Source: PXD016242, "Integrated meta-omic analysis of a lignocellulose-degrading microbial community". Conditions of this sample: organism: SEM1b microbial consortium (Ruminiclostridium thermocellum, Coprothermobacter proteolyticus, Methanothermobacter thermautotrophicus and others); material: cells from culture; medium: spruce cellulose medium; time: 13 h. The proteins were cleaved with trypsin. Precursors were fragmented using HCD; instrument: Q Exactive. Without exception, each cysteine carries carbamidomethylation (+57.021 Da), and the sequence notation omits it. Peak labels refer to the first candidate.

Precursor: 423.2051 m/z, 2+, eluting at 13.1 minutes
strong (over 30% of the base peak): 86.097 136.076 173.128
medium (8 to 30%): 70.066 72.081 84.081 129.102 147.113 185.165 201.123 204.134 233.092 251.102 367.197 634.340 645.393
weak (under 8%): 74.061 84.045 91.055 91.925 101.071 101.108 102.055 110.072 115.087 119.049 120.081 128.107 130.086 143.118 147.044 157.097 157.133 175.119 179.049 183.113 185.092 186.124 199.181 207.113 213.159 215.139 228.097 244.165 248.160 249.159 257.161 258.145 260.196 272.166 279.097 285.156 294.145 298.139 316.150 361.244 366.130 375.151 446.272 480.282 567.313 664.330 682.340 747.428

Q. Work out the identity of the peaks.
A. imm(Y) 136.076, imm(L/I) 86.097, internal-SL-CO 173.128, y1-H2O 129.102, y2 204.134, y3 367.197, imm(K-NH3) 84.081, y1 147.113, a2 251.102, internal-SL 201.123, y5 567.313, y6 682.340, b2 279.097, internal-DSL-H2O 298.139, y1-NH3 130.086, y2-H2O 186.124, internal-DSL 316.150, y4 480.282, imm(K) 101.108, b3 366.130, internal-SL-H2O 183.113, y6-H2O 664.330

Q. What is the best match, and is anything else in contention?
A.
- YDSLYGK	confident

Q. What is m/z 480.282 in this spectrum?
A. Peak m/z 480.282 -> y4: the last 4 residues (LYGK), charge 1+.

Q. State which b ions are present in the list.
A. b2 and b3.

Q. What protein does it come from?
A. Glyceraldehyde-3-phosphate dehydrogenase (SAMN05660923_01947, A0A1H3A0L1, Tepidimicrobium xylanilyticum), residues 49 to 55.